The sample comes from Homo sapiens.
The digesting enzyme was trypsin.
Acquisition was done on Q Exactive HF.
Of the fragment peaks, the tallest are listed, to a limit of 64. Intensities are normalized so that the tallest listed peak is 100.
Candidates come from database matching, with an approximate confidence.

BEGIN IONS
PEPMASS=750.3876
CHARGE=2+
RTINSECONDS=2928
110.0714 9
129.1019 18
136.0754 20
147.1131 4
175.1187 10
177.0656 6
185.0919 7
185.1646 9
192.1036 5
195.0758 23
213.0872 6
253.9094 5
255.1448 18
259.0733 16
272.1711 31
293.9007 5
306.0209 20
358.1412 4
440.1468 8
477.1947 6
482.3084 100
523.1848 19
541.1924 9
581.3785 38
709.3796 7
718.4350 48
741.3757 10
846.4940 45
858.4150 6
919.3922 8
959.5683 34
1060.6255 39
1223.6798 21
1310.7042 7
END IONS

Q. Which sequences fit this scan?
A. [Acetyl]-M[Oxidation]SYTLQHVPIPR, 0.90

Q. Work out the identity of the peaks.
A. 482.3084: y4 | 718.4350: y6 | 846.4940: y7 | 1060.6255: y9 | 581.3785: y5 | 959.5683: y8 | 272.1711: y2 | 1223.6798: y10 | 136.0754: imm. Y | 523.1848: b4-H2O | 255.1448: y2-NH3 | 259.0733: b2-H2O | 175.1187: y1 | 741.3757: precursor-H2O^2+ | 110.0714: imm. H | 541.1924: b4 | 919.3922: b7 | 440.1468: b3 | 1310.7042: y11 | 477.1947: b4-CH4SO | 213.0872: b2-CH4SO

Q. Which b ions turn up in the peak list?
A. b3, b4 and b7.

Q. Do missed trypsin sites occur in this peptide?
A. Zero.